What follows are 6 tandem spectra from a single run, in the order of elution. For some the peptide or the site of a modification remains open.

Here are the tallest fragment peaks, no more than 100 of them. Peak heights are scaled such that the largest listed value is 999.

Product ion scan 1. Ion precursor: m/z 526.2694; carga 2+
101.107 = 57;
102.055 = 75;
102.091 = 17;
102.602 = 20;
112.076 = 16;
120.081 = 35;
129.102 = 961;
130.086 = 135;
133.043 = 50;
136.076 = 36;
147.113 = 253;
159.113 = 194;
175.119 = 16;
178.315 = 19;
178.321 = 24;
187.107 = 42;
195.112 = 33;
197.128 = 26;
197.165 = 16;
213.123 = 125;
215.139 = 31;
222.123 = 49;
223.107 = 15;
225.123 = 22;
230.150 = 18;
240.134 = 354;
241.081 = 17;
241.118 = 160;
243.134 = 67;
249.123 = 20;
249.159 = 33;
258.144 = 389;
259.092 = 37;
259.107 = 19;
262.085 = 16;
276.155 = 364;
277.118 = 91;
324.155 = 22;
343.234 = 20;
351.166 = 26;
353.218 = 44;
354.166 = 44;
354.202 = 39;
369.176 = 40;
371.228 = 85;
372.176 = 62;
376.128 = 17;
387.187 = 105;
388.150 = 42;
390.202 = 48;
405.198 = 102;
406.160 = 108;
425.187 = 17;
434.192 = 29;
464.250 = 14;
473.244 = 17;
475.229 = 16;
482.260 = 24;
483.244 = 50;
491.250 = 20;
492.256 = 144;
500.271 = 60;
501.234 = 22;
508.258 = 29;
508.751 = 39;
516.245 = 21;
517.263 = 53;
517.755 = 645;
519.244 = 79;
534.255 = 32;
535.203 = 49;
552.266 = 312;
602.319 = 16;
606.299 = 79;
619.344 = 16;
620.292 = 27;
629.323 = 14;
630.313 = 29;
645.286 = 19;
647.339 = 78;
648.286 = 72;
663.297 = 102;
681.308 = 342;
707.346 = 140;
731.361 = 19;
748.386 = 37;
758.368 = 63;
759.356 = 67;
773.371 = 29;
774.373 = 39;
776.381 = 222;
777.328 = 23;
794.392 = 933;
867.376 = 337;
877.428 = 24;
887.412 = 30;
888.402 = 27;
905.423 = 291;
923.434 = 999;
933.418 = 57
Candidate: KEIEFEEK
ID confidence: 75%
Alternatives: KELEFEEK (25%)
Leucine and isoleucine cannot be told apart here.
Observed mass: 1050.524 Da
Labelled peaks for the first candidate: 147.113 (y1), 276.155 (y2), 405.198 (y3), 552.266 (y4), 681.308 (y5), 794.392 (y6), 923.434 (y7), 258.144 (b2), 371.228 (b3), 500.271 (b4), 647.339 (b5), 776.381 (b6), 905.423 (b7), 129.102 (y1-H2O), 130.086 (y1-NH3), 387.187 (y3-H2O), 534.255 (y4-H2O), 663.297 (y5-H2O), 240.134 (b2-H2O), 241.118 (b2-NH3), 353.218 (b3-H2O), 354.202 (b3-NH3), 482.260 (b4-H2O), 483.244 (b4-NH3), 629.323 (b5-H2O), 630.313 (b5-NH3), 758.368 (b6-H2O), 759.356 (b6-NH3), 887.412 (b7-H2O), 888.402 (b7-NH3), 101.107 (a1), 230.150 (a2), 343.234 (a3), 619.344 (a5), 748.386 (a6), 877.428 (a7), 517.263 (p-H2O^2+), 517.755 (p-NH3^2+), 215.139 (int. EI-CO), 225.123 (int. EI-H2O), 241.081 (int. EE-H2O), 243.134 (int. EI), 249.123 (int. EF-CO), 259.092 (int. EE), 259.107 (int. EF-H2O), 277.118 (int. EF), 354.166 (int. EIE-H2O), 372.176 (int. EIE), 388.150 (int. EFE-H2O), 390.202 (int. IEF), 406.160 (int. EFE), 519.244 (int. EIEF), 535.203 (int. EFEE), 102.055 (imm. E), 120.081 (imm. F)

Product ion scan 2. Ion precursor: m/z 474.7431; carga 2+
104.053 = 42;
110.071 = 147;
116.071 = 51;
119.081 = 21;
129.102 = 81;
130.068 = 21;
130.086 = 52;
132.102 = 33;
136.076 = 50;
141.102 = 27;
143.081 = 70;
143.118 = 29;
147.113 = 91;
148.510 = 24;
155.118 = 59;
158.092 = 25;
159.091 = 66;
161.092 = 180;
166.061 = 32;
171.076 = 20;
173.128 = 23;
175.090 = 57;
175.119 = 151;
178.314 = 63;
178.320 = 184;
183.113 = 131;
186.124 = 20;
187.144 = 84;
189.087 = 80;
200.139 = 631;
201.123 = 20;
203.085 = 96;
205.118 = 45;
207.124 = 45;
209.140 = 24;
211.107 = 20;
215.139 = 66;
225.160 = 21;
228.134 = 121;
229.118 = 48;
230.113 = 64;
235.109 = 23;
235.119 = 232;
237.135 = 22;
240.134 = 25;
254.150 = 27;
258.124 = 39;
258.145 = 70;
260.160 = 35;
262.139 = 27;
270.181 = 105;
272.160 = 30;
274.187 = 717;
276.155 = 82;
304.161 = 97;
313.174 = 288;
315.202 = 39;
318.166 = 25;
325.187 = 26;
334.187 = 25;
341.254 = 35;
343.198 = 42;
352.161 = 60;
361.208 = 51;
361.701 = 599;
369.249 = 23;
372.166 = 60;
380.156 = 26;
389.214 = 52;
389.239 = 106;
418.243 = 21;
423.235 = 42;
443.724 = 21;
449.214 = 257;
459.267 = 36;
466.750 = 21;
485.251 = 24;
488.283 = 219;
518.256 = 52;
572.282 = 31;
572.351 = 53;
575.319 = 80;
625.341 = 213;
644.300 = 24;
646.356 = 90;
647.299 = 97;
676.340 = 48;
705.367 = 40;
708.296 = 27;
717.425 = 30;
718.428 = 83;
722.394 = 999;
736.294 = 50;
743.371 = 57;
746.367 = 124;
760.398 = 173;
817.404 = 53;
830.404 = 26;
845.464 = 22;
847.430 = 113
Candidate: TSNAWLEK
ID confidence: 90%
PTMs: none; Chemical formula: C42H65N11O14; Observed mass: 947.472 Da
Labelled peaks: 147.113 (y1), 276.155 (y2), 389.239 (y3), 575.319 (y4), 646.356 (y5), 760.398 (y6), 847.430 (y7), 189.087 (b2), 129.102 (y1-H2O), 130.086 (y1-NH3), 258.145 (y2-H2O), 743.371 (y6-NH3), 830.404 (y7-NH3), 171.076 (b2-H2O), 161.092 (a2), 159.091 (imm. W)
Apparently also in the isolation window: NLPHVDVR, charge 2, m/z 475.26; its peaks: 175.119 (y1), 228.134 (b2), 274.187 (y2), 325.187 (b3), 389.214 (y3), 488.283 (y4), 625.341 (y5), 676.340 (b6), 722.394 (y6)

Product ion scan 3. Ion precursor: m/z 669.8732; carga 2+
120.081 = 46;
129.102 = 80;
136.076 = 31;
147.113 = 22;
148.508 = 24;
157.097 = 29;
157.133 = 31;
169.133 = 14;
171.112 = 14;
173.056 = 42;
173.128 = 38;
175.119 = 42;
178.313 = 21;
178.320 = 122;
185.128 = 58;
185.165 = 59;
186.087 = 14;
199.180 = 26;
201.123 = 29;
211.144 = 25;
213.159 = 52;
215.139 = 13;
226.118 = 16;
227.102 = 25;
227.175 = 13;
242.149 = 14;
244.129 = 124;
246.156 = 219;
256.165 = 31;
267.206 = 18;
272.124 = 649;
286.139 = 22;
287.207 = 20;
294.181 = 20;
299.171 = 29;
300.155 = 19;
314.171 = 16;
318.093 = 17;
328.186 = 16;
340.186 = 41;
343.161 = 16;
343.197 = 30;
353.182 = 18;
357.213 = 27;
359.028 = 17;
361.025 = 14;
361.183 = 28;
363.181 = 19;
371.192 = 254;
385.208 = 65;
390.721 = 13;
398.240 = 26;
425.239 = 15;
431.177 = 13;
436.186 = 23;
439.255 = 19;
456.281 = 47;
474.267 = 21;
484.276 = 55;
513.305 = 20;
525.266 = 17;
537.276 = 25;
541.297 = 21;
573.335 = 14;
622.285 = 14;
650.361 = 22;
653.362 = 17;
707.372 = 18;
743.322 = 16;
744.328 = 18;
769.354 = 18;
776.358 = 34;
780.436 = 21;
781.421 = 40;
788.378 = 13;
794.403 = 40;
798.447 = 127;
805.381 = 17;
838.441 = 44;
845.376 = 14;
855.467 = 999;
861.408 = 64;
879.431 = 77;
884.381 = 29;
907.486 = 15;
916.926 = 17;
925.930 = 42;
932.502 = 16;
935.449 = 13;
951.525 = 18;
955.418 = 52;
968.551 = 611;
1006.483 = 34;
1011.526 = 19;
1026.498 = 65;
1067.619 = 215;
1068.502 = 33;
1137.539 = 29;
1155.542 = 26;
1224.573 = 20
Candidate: DGVVLGQPVLDAR
ID confidence: 99%
PTMs: none; Chemical formula: C58H99N17O19; Observed mass: 1337.732 Da
Labelled peaks: 175.119 (y1), 246.156 (y2), 361.183 (y3), 474.267 (y4), 573.335 (y5), 798.447 (y7), 855.467 (y8), 968.551 (y9), 1067.619 (y10), 173.056 (b2), 272.124 (b3), 371.192 (b4), 484.276 (b5), 541.297 (b6), 653.362 (y6-NH3), 780.436 (y7-H2O), 781.421 (y7-NH3), 390.721 (y7-H2O^2+), 838.441 (y8-NH3), 951.525 (y9-NH3), 353.182 (b4-H2O), 244.129 (a3), 343.197 (a4), 456.281 (a5), 513.305 (a6), 129.102 (int. GV-CO), 157.097 (int. GV), 171.112 (int. LG), 185.165 (int. VL-CO), 186.087 (int. GQ), 213.159 (int. VL), 226.118 (int. QP), 256.165 (int. GVV), 299.171 (int. LGQ), 300.155 (int. LDA), 328.186 (int. VLD), 398.240 (int. VLGQ), 425.239 (int. PVLD)

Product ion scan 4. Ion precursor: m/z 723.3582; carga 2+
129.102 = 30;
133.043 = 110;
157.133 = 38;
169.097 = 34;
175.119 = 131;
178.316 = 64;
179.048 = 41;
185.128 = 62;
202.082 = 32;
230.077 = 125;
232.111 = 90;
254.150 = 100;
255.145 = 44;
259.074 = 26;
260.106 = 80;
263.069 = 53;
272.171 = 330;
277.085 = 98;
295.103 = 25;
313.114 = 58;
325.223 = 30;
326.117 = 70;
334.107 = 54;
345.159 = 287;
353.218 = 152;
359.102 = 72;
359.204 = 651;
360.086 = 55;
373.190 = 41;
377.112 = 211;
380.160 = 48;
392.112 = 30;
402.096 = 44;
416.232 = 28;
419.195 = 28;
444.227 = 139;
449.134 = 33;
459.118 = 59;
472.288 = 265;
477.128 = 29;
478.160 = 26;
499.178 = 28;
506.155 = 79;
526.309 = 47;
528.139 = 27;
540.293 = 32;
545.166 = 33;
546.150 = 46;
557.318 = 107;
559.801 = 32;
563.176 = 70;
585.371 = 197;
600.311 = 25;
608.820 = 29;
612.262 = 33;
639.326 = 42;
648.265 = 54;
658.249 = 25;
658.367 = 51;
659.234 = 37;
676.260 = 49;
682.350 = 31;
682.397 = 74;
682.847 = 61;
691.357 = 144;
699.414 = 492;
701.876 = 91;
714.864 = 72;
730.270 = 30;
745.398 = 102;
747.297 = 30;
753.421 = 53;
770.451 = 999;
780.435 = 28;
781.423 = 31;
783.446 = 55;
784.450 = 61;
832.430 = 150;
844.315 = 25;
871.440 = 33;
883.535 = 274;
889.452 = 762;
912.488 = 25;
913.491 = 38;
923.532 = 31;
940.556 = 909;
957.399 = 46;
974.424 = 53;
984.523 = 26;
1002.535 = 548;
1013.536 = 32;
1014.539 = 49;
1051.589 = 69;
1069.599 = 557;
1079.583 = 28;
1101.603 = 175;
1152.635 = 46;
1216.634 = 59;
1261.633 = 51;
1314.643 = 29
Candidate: NDM(ox)EGLANLLSPR
ID confidence: 99%
PTMs: oxidation on M3; Chemical formula: C59H100N18O22S; Observed mass: 1444.702 Da
Labelled peaks: 175.119 (y1), 272.171 (y2), 359.204 (y3), 472.288 (y4), 585.371 (y5), 699.414 (y6), 770.451 (y7), 883.535 (y8), 940.556 (y9), 1069.599 (y10), 1216.634 (y11), 608.820 (y11^2+), 230.077 (b2), 377.112 (b3), 506.155 (b4), 563.176 (b5), 676.260 (b6), 747.297 (b7), 974.424 (b9), 255.145 (y2-NH3), 753.421 (y7-NH3), 923.532 (y9-NH3), 1051.589 (y10-H2O), 1152.635 (y11-CH4SO), 600.311 (y11-NH3^2+), 1314.643 (y12-NH3), 313.114 (b3-CH4SO), 359.102 (b3-H2O), 360.086 (b3-NH3), 499.178 (b5-CH4SO), 545.166 (b5-H2O), 546.150 (b5-NH3), 612.262 (b6-CH4SO), 658.249 (b6-H2O), 659.234 (b6-NH3), 730.270 (b7-NH3), 844.315 (b8-NH3), 957.399 (b9-NH3), 202.082 (a2), 478.160 (a4), 648.265 (a6), 691.357 (p-CH4SO^2+), 259.074 (int. M(ox)E-H2O), 263.069 (int. DM(ox)), 277.085 (int. M(ox)E), 334.107 (int. M(ox)EG), 392.112 (int. DM(ox)E), 449.134 (int. DM(ox)EG)
Apparently also in the isolation window: ALC(cam)VIGSSTPVWR, charge 2, m/z 723.38; its peaks: 185.128 (b2), 345.159 (b3), 444.227 (b4), 557.318 (y4), 658.367 (y5), 745.398 (y6), 832.430 (y7), 889.452 (y8), 1002.535 (y9), 1101.603 (y10), 1261.633 (y11)

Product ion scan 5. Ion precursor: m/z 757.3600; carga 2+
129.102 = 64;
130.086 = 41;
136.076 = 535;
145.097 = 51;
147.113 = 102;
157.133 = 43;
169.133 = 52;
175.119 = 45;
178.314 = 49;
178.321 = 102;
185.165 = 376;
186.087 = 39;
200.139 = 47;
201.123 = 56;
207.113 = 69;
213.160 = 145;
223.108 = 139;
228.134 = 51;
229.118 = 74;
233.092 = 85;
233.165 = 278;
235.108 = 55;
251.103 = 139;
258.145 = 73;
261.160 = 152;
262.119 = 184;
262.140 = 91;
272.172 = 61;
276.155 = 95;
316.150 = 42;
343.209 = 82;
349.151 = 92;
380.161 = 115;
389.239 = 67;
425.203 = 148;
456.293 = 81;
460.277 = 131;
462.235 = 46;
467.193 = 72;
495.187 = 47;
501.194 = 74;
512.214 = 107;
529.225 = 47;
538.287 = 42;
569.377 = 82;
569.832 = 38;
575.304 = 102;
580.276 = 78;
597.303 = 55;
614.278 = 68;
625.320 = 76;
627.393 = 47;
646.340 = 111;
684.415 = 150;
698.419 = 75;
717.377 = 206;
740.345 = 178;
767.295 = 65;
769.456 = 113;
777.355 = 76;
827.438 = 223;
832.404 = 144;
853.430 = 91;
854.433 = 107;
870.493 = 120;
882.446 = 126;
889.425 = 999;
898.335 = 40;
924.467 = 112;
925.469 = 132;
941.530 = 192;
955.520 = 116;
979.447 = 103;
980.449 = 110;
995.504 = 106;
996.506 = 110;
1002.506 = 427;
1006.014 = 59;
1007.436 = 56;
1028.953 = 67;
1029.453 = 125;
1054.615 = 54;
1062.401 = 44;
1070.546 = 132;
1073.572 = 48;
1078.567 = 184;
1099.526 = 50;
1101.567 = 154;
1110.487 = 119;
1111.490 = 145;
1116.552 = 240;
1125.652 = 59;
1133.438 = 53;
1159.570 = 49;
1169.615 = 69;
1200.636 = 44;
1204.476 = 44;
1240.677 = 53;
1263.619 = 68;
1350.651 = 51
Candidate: YSFNLGDAADAIEK
ID confidence: 99%
PTMs: none; Chemical formula: C67H100N16O24; Observed mass: 1512.705 Da
Labelled peaks: 147.113 (y1), 276.155 (y2), 389.239 (y3), 460.277 (y4), 575.304 (y5), 646.340 (y6), 717.377 (y7), 832.404 (y8), 889.425 (y9), 1002.506 (y10), 1116.552 (y11), 1263.619 (y12), 1350.651 (y13), 251.103 (b2), 512.214 (b4), 129.102 (y1-H2O), 130.086 (y1-NH3), 258.145 (y2-H2O), 1099.526 (y11-NH3), 233.092 (b2-H2O), 380.161 (b3-H2O), 495.187 (b4-NH3), 223.108 (a2), 349.151 (int. SFN), 462.235 (int. SFNL), 136.076 (imm. Y)

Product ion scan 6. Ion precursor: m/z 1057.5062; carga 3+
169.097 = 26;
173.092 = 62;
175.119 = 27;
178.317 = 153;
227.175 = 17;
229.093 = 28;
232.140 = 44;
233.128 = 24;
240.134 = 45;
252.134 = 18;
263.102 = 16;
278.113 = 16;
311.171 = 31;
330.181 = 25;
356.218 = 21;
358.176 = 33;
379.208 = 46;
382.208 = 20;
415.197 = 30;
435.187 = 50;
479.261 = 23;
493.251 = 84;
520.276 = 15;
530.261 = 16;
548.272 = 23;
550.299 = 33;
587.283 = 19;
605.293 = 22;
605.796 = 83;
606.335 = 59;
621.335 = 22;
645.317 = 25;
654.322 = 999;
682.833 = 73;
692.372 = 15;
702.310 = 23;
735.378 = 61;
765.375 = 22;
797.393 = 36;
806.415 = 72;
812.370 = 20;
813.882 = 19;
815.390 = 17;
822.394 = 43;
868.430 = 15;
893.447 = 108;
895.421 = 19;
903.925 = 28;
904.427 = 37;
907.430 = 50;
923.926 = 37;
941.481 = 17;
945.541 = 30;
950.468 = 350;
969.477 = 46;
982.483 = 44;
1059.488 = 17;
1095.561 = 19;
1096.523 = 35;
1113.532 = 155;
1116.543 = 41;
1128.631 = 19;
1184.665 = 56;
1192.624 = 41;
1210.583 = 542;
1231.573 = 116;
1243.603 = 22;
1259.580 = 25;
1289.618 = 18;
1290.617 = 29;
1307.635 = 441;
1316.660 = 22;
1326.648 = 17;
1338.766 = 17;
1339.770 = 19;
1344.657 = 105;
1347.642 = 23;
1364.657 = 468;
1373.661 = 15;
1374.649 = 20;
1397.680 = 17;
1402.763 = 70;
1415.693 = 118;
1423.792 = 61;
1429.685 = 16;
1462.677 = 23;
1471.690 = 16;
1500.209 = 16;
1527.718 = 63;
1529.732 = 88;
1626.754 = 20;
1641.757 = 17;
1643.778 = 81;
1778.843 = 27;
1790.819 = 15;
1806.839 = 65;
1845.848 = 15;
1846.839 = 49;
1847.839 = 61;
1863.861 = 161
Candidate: TAFDLGINHFDLANNYGPPYGSAEINFGR
ID confidence: 99%
PTMs: none; Chemical formula: C144H204N38O44; Observed mass: 3169.497 Da
Labelled peaks: 175.119 (y1), 232.140 (y2), 379.208 (y3), 493.251 (y4), 606.335 (y5), 735.378 (y6), 806.415 (y7), 893.447 (y8), 950.468 (y9), 1113.532 (y10), 1210.583 (y11), 605.796 (y11^2+), 1307.635 (y12), 654.322 (y12^2+), 1364.657 (y13), 682.833 (y13^2+), 1527.718 (y14), 1641.757 (y15), 173.092 (b2), 435.187 (b4), 548.272 (b5), 605.293 (b6), 969.477 (b9), 1116.543 (b10), 1231.573 (b11), 1344.657 (b12), 1415.693 (b13), 1529.732 (b14), 765.375 (b14^2+), 1643.778 (b15), 822.394 (b15^2+), 1806.839 (b16), 903.925 (b16^2+), 1863.861 (b17), 1289.618 (y12-H2O), 1290.617 (y12-NH3), 645.317 (y12-H2O^2+), 1347.642 (y13-NH3), 530.261 (b5-H2O), 587.283 (b6-H2O), 815.390 (b8-NH3), 1326.648 (b12-H2O), 1397.680 (b13-H2O), 1626.754 (b15-NH3), 813.882 (b15-NH3^2+), 1845.848 (b17-H2O), 1846.839 (b17-NH3), 923.926 (b17-NH3^2+), 520.276 (a5), 941.481 (a9), 1316.660 (a12), 1778.843 (a16), 229.093 (int. NN), 252.134 (int. GPP), 263.102 (int. FD), 278.113 (int. NY), 358.176 (int. PPY), 415.197 (int. YGPP), 904.427 (b16^2+ 13C), 1847.839 (b17-NH3 13C)

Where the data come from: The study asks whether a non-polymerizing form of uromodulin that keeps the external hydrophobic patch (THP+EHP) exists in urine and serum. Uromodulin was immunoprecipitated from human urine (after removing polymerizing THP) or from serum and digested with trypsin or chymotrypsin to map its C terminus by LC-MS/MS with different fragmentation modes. Recorded for this sample: organism: Homo sapiens; method: Orbitrap Fusion Lumos, trypsin digest, EThcD. The peptides come from proteins digested with trypsin. How were the ions fragmented? By HCD.